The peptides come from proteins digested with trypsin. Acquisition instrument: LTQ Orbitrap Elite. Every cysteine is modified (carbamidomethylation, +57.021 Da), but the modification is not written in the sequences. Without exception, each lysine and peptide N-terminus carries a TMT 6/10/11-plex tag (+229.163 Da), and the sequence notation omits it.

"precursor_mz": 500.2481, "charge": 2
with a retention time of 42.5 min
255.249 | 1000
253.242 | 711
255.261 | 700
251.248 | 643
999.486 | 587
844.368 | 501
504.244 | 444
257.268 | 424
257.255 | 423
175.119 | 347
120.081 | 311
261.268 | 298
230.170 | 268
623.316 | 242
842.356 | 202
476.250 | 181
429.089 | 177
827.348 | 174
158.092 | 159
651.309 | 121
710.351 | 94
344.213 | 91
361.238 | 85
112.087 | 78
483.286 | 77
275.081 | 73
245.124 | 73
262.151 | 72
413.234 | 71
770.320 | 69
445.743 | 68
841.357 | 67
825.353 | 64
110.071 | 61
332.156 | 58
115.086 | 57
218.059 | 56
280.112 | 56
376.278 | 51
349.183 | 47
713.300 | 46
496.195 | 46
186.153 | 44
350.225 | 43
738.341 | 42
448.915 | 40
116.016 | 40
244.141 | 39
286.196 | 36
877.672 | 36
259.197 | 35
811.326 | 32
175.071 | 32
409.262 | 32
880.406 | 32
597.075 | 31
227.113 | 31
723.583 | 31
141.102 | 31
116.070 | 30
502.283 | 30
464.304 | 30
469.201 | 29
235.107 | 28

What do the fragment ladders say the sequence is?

The precursor's neutral mass is 998.482 Da, given m/z 500.2481 and charge 2+.

y-ion ladder, read starting at the C-terminus, from H2O plus a proton (19.018):
y1 175.119: +156.101 = R
y2 262.151: +87.032 = S
y3 349.183: +87.032 = S
y ion 713.300: +364.117 = a gap (residues unknown)
Remainder from the last y ion to MH+: 286.19 = G with the terminal +229.16

b ions: N-terminus first, starting mass one proton (1.007):
b ion 344.213: +343.206 = a gap consistent with N, or G + G, after taking off the terminal +229.16
b ion 504.244: +160.031 = C(+57.02)
b ion 651.309: +147.065 = F
b ion 738.341: +87.032 = S
Delta mass, final b ion to full peptide (MH+ minus water): 243.14 = perhaps R + S (order unknown)

Across the two ladders, b 344.213 to the complement of y 713.300: 57.02 = G

So the match is GGCFSSR, and its mass works out to 998.481 Da.

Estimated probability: 99%
Fragment assignments:
  112.087 immonium R-NH3
  120.081 immonium F
  158.092 y1-NH3
  175.119 y1
  230.170 tag ion
  244.141 y2-H2O
  245.124 y2-NH3
  259.197 a1
  262.151 y2
  332.156 y3-NH3
  344.213 b2
  349.183 y3
  476.250 a3
  504.244 b3
  623.316 a4
  651.309 b4
  710.351 a5
  713.300 y6
  738.341 b5
  999.486 parent